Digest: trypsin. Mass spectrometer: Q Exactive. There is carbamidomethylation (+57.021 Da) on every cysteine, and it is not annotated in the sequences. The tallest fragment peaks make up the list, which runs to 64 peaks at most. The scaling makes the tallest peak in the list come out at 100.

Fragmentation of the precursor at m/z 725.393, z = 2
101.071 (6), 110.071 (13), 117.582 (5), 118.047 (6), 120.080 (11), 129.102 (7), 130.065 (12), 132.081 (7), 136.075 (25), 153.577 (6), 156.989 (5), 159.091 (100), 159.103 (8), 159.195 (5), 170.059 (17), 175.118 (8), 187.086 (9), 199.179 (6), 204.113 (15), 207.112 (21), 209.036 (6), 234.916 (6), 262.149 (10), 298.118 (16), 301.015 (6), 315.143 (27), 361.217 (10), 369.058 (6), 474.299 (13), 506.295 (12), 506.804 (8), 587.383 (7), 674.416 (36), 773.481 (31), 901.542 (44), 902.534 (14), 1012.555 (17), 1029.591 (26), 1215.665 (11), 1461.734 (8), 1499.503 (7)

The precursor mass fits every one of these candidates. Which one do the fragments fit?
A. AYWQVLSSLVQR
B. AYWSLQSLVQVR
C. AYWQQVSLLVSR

C
Compare the matched b and y ions: 4 for A, 3 for B and 10 for C.

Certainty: 99%
Interpreted peaks:
175.12,y1
262.15,y2
361.22,y3
474.30,y4
587.38,y5
674.42,y6
773.48,y7
901.54,y8
1029.59,y9
1215.67,y10
506.30,y9-H2O^2
207.11,a2
315.14,int WQ
101.07,Q immonium
136.08,Y immonium
159.09,W immonium